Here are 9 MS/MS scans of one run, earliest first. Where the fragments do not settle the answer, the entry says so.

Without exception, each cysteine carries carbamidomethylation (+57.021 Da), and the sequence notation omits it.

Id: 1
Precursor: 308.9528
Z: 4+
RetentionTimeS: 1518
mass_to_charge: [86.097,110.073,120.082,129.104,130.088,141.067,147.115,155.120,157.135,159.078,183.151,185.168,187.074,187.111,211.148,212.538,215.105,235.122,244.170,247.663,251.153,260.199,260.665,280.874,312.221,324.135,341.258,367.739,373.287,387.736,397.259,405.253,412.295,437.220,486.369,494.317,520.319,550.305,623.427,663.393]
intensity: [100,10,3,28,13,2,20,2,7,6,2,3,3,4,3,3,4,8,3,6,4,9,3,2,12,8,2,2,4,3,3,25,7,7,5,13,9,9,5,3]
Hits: {"KLVAIVDPHIK": "99%"}
Calculated mass: 1231.7652 Da
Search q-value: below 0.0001
Measured neutral mass: 1231.782 Da
Stretches of unproven order: K1-V3, I5-D7
Identified fragments:
mz,ion
86.097,immonium L/I
110.073,immonium H
129.104,y1-H2O
130.088,y1-NH3
147.115,y1
187.111,int(VD-CO)
215.105,int(VD)
235.122,int(PH)
247.663,y4(2+)
251.153,int(HI)
260.199,y2
341.258,b3
397.259,y3
412.295,b4
494.317,y4

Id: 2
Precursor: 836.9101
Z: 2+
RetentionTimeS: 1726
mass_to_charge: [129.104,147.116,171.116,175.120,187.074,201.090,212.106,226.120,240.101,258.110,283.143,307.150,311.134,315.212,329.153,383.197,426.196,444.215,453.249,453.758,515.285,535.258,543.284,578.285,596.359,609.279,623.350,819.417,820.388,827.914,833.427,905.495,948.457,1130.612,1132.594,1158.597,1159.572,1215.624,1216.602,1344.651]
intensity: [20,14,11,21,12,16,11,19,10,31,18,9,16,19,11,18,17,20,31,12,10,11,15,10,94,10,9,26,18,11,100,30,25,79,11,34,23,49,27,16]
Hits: {"EGAAEGPLDPSGYNPAK": "90%"}
Calculated mass: 1671.7740 Da
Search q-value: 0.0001
Measured neutral mass: 1671.806 Da
Stretches of unproven order: E1-G2, P7-L8, P10-A16
Identified fragments:
mz,ion
129.104,y1-H2O
147.116,y1
187.074,b2
240.101,b3-H2O
258.110,b3
283.143,int(NPA)
329.153,b4
383.197,int(GPLD)
833.427,y8
948.457,y9
1158.597,y11
1215.624,y12
1344.651,y13
Probably co-isolated: AVESGVPQPPDPPVQR, charge 2, m/z 836.95; its peaks: b2 171.116, y1 175.120, b5 444.215, b6 543.284, y5 596.359, y8 905.495, y10 1130.612

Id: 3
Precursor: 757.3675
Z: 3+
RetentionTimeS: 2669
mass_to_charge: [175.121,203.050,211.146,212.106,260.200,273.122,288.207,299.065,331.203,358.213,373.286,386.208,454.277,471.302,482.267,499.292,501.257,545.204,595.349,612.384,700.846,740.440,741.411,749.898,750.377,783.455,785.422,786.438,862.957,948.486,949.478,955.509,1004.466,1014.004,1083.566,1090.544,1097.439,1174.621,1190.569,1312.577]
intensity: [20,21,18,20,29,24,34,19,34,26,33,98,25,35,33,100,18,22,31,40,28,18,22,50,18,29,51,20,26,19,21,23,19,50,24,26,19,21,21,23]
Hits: {"GDFFYHSENPKYPEVGDLR": "90%"}
Calculated mass: 2269.0440 Da
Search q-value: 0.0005
Measured neutral mass: 2269.081 Da
Stretches of unproven order: G1-N9, P10-K11, P13-D17
Identified fragments:
mz,ion
175.121,y1
288.207,y2
386.208,y3-NH3
785.422,y7
948.486,y8
1097.439,b9

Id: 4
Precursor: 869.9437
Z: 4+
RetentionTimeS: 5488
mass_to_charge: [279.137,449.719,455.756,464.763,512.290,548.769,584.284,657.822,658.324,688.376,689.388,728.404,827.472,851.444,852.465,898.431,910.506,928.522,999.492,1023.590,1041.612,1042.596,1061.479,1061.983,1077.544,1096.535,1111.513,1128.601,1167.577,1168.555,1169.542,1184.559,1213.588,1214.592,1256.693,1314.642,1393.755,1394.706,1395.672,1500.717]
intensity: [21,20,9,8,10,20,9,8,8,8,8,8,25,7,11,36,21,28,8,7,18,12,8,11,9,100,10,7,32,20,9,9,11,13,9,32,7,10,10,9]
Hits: {"KLQAETGVTISQVDEETFSVFAPTPSAMHEAR": "90%"}
Calculated mass: 3475.6929 Da
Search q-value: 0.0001
Measured neutral mass: 3475.746 Da
Stretches of unproven order: K1-G7, S11-Q12, D14-F18, S19-V20, P25-R32
Identified fragments:
mz,ion
449.719,y8(2+)
455.756,b9-H2O(2+)
464.763,b9(2+)
548.769,y10(2+)
584.284,y11(2+)
657.822,y12(2+)
658.324,y12(2+) M+1
728.404,b7
827.472,b8
898.431,y8
910.506,b9-H2O
928.522,b9
999.492,y9
1023.590,b10-H2O
1041.612,b10
1061.479,y19(2+)
1061.983,y19(2+) M+1
1096.535,y10
1167.577,y11
1256.693,b12
1314.642,y12
1394.706,y26-H2O(2+)
1500.717,y14

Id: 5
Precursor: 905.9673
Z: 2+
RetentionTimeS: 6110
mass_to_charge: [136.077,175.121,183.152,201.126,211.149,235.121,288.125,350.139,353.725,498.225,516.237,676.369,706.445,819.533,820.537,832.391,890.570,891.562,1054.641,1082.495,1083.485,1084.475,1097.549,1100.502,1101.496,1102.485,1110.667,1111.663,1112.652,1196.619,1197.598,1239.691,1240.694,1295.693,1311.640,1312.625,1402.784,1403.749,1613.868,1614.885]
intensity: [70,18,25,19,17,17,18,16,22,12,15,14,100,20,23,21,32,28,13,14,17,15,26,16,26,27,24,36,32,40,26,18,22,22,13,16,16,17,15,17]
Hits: {"EVSEAVVDTLESEYLK": "60%", "none of these": "40%"}
Measured neutral mass: 1809.920 Da
Identified fragments:
mz,ion
136.077,immonium Y
201.126,a2
498.225,b5-H2O
516.237,b5
1097.549,y9
1196.619,y10
1295.693,y11

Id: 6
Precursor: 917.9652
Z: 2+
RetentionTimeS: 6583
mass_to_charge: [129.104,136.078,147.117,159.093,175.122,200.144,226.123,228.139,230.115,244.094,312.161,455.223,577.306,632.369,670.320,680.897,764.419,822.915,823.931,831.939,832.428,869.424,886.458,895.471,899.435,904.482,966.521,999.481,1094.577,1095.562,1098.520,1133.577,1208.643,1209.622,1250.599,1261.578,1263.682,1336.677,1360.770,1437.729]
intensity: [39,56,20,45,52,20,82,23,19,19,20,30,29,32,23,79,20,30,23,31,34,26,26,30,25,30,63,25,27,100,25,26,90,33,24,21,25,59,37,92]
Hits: {"GDPQTQLEAMELYLAR": "99%"}
Calculated mass: 1833.8931 Da
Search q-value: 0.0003
Measured neutral mass: 1833.916 Da
Stretches of unproven order: G1-D2, P3-Q4, E11-A15
Identified fragments:
mz,ion
136.078,immonium Y
175.122,y1
230.115,int(QT)
764.419,y6
822.915,y14-H2O(2+)
831.939,y14(2+)
895.471,y7
966.521,y8
1095.562,y9
1208.643,y10
1336.677,y11
1437.729,y12

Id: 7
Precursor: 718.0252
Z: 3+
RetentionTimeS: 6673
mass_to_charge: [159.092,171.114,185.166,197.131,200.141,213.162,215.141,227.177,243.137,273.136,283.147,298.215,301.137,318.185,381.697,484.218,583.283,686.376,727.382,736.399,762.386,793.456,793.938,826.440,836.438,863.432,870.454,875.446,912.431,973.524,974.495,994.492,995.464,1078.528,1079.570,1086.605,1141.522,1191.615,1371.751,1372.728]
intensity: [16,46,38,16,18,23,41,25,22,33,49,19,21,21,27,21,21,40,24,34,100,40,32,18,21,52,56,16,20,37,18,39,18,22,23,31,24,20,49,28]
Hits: {"VISEPGEAEVFMTPEDFVR": "90%"}
Calculated mass: 2151.0194 Da
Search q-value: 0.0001
Measured neutral mass: 2151.054 Da
Stretches of unproven order: V1-I2, S3-E9, V10-F11, P14-R19
Identified fragments:
mz,ion
185.166,a2
213.162,b2
381.697,y6(2+)
762.386,y6
863.432,y7
912.431,b9
994.492,y8

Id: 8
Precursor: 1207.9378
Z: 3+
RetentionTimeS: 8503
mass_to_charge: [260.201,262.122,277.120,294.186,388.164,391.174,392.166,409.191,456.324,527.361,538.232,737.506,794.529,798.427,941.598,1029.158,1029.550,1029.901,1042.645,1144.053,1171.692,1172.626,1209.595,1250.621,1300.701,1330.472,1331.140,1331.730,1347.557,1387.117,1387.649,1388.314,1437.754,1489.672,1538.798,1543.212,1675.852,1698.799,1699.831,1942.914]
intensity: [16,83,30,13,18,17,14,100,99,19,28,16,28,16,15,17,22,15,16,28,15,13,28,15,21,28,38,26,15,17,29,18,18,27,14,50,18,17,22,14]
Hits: {"NFFEPTLLCNVTQDMLCTHEETFGPLAPVIK": "99%"}
Calculated mass: 3620.7353 Da
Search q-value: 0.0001
Measured neutral mass: 3620.792 Da
Stretches of unproven order: N1-F2, P5-C9, N10-V11, T12-C17, P25-L26, P28-V29, I30-K31
Identified fragments:
mz,ion
260.201,y2
262.122,b2
277.120,int(FE)
391.174,b3-H2O
392.166,b3-NH3
409.191,b3
456.324,y4
527.361,y5
538.232,b4
737.506,y7
794.529,y8
941.598,y9
1042.645,y10
1144.053,y20(2+)
1171.692,y11
1250.621,y22(2+)
1300.701,y12
1437.754,y13
1538.798,y14

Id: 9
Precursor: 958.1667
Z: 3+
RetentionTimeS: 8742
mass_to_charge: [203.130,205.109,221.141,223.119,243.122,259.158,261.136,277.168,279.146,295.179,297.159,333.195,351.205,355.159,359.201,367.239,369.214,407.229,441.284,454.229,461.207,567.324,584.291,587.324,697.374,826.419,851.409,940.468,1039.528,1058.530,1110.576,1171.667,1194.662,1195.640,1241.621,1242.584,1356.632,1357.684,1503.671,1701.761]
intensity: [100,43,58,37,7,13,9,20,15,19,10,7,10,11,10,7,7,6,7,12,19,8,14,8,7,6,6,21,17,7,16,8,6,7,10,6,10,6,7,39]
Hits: {"QLISYPQEVIPTFDMAVNEIFFDR": "90%"}
Calculated mass: 2871.4153 Da
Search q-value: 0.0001
Measured neutral mass: 2871.478 Da
Stretches of unproven order: Q1-I10, P11-T12, F21-R24
Identified fragments:
mz,ion
461.207,int(PTFD)
567.324,int(PQEVI)
584.291,y4
587.324,b5-H2O
697.374,y5
826.419,y6
851.409,y14(2+)
940.468,y7
1039.528,y8
1110.576,y9
1171.667,b10
1241.621,y10
1356.632,y11
1503.671,y12
1701.761,y14

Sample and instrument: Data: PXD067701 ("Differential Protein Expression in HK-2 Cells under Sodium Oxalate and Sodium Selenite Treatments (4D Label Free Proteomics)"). The material is from Homo sapiens. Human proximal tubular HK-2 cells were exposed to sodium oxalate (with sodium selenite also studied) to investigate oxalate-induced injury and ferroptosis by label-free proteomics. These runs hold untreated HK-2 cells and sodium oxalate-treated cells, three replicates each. Experimental condition: strain: HK-2; material: cells; treatment: sodium oxalate. For digestion, trypsin was used. The measurements used Q Exactive as the mass spectrometer and HCD for fragmentation.